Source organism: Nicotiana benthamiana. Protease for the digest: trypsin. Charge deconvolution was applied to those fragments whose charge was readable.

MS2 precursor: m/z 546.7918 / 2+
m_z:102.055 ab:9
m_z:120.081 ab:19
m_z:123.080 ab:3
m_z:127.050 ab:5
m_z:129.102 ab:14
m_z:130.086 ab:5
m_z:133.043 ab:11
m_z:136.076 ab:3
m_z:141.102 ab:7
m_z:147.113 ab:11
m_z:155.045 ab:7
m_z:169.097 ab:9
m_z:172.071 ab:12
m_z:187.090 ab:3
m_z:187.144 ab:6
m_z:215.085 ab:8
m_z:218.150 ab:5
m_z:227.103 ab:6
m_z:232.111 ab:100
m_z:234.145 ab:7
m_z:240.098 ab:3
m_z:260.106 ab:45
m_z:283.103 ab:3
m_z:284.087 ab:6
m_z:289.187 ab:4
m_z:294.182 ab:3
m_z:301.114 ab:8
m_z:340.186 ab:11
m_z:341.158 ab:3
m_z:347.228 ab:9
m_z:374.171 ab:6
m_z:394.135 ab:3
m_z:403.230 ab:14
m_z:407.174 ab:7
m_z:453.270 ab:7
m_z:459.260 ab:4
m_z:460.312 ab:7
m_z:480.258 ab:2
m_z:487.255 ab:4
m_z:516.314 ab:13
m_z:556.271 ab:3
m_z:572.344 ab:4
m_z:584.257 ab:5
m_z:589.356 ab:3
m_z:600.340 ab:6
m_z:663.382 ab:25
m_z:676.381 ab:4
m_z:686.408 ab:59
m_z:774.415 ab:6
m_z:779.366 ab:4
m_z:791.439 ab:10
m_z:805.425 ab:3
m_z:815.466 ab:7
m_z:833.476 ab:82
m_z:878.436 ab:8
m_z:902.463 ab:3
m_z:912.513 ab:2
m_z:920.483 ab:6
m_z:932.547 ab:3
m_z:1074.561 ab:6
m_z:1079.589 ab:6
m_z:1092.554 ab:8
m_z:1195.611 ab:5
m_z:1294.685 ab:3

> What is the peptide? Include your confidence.
C(cam)VFPEILSK, 0.99

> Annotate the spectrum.
102.055 -> E immonium, 120.081 -> F immonium, 129.102 -> y1-18, 130.086 -> y1-17, 133.043 -> a1, 147.113 -> y1, 227.103 -> PE internal, 232.111 -> a2, 234.145 -> y2, 260.106 -> b2, 340.186 -> PEI internal, 347.228 -> y3, 374.171 -> FPE internal, 407.174 -> b3, 453.270 -> PEIL internal, 460.312 -> y4, 487.255 -> FPEI internal, 589.356 -> y5, 686.408 -> y6, 815.466 -> y7-18, 833.476 -> y7, 932.547 -> y8

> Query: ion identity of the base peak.
m/z 232.111 is labelled a2, which refers to the first 2 residues (CV), charge 1+, minus CO.

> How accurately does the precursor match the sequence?
Theoretical m/z = 546.7915, thus error = +0.5 ppm.

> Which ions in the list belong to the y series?
y1, y2, y3, y4, y5, y6, y7 and y8.